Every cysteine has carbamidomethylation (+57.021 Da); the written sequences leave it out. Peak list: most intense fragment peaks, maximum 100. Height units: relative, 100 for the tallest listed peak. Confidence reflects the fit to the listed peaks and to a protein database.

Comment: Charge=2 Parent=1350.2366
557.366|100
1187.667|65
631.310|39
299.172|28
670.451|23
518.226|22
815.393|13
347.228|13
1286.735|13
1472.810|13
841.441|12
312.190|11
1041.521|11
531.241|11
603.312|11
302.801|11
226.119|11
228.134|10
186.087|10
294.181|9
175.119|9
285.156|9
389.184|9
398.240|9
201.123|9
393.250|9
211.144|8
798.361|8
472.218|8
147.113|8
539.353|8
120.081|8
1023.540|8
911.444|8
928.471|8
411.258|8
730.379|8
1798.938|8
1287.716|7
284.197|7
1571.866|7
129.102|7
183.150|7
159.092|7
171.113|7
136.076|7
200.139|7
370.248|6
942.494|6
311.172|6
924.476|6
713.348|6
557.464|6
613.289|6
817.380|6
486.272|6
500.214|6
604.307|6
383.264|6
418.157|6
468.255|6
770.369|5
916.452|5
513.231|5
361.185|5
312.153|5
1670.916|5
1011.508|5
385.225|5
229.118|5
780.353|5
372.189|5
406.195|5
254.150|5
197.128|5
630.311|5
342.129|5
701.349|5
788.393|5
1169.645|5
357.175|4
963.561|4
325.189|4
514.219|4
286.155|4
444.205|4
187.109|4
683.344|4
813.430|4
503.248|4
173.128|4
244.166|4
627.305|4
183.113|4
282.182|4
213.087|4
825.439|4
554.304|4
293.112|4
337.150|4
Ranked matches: {"IGQVSSENITVVWVPGAYELPLTVK": "confident, 99%"}
PTMs: none
Elemental formula: C125H199N29O37
Monoisotopic mass: 2698.4582 Da
Error: +0.2 ppm
Share of listed intensity explained: 67%
Cleavages seen: 13 of 24
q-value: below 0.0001
Source protein: 6,7-dimethyl-8-ribityllumazine synthase (ribH, B4EU19)
Residues: 41-65
Species: Proteus mirabilis
Measured neutral mass: 2698.459 Da
Order taken from the database: I1-G2, S5-E7, T10-V12, P15-E19, P21-L22, T23-V24
Ion assignments: 129.102 is y1-H2O, 136.076 is immonium Y, 147.113 is y1, 159.092 is immonium W, 171.113 is b2, 173.128 is internal-TV-CO, 183.113 is internal-TV-H2O, 183.150 is internal-LP-CO, 186.087 is internal-GQ, 187.109 is internal-VS, 197.128 is internal-VP, 200.139 is internal-QV-CO, 201.123 is internal-TV, 211.144 is internal-LP, 226.119 is internal-PGA, 228.134 is internal-QV, 254.150 is internal-VPG, 285.156 is internal-GQV, 286.155 is internal-VW, 293.112 is internal-YE, 294.181 is internal-PLT-H2O, 299.172 is b3, 312.190 is internal-PLT, 325.189 is internal-VPGA, 347.228 is y3, 357.175 is internal-ENI, 370.248 is a4, 372.189 is internal-GQVS, 385.225 is internal-VVW, 389.184 is internal-PGAY, 398.240 is b4, 406.195 is internal-YEL, 411.258 is internal-PLTV, 418.157 is internal-SSEN, 486.272 is internal-TVVW, 503.248 is internal-YELP, 518.226 is internal-PGAYE, 539.353 is y5-H2O, 557.366 is y5, 631.310 is internal-PGAYEL, 670.451 is y6, 683.344 is b7-H2O, 701.349 is b7, 798.361 is b8-NH3, 815.393 is b8, 911.444 is b9-NH3, 928.471 is b9, 1011.508 is b10-H2O, 1169.645 is y11-H2O, 1187.667 is y11, 1286.735 is y12, 1472.810 is y13

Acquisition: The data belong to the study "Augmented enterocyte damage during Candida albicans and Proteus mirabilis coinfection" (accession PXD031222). The study's record names Candida albicans and Proteus mirabilis HI4320. The sample was digested using trypsin. Instrument | Q Exactive HF.